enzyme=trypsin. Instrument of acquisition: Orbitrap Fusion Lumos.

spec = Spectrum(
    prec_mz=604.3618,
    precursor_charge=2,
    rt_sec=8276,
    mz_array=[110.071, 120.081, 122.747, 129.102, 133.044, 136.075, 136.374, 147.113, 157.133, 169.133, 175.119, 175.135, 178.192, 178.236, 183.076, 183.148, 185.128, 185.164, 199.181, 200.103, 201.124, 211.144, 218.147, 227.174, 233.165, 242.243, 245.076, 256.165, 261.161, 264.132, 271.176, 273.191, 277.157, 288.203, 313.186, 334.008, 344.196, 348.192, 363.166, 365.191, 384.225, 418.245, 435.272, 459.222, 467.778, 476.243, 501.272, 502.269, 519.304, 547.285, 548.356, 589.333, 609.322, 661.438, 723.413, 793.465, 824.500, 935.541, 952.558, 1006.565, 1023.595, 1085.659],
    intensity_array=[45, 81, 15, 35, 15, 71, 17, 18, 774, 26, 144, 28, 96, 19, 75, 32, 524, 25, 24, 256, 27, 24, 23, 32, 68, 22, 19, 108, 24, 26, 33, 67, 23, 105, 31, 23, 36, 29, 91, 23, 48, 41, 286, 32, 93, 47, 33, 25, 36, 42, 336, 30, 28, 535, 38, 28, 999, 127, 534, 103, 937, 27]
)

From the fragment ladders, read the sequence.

The precursor appears at m/z 604.3618 with charge 2+; its neutral mass is 1206.709 Da.

y ions, from the C-terminus, starting at water plus a proton (19.018):
y1 175.119: +156.101 = R
y2 288.203: +113.084 = L/I
y3 435.272: +147.069 = F
y4 548.356: +113.084 = L/I
y5 661.438: +113.082 = L/I
y6 824.500: +163.062 = Y
y7 952.558: +128.058 = Q
y8 1023.595: +71.037 = A
Taking the last y ion from MH+ leaves 184.12 = a gap that may be A + L/I (this step gives no order)

b ladder as read from the N-terminus, with a proton (1.007) as the base:
b2 185.128: +184.121 = a gap that may be A + L/I (this step gives no order)
b3 256.165: +71.037 = A
b4 384.225: +128.060 = Q
b5 547.285: +163.060 = Y

That gives <gap 184.121>AQYLLFLR; these steps do not settle the rest. Any L could be I.

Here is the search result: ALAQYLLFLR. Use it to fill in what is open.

184.121 Da is AL, whose residues add up to 184.121.
Total: 1206.712 Da calculated, 1206.709 Da from the precursor.

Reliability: secure
Annotation: [(120.081, "imm(F)"), (136.075, "imm(Y)"), (157.133, "a2"), (175.119, "y1"), (185.128, "b2"), (199.181, "LL-CO internal"), (200.103, "AQ internal"), (227.174, "LL internal"), (233.165, "LF-CO internal"), (256.165, "b3"), (261.161, "LF internal"), (271.176, "y2-NH3"), (277.157, "YL internal"), (288.203, "y2"), (313.186, "LAQ internal"), (363.166, "AQY internal"), (384.225, "b4"), (418.245, "y3-NH3"), (435.272, "y3"), (547.285, "b5"), (548.356, "y4"), (661.438, "y5"), (824.500, "y6"), (935.541, "y7-NH3"), (952.558, "y7"), (1006.565, "y8-NH3"), (1023.595, "y8")]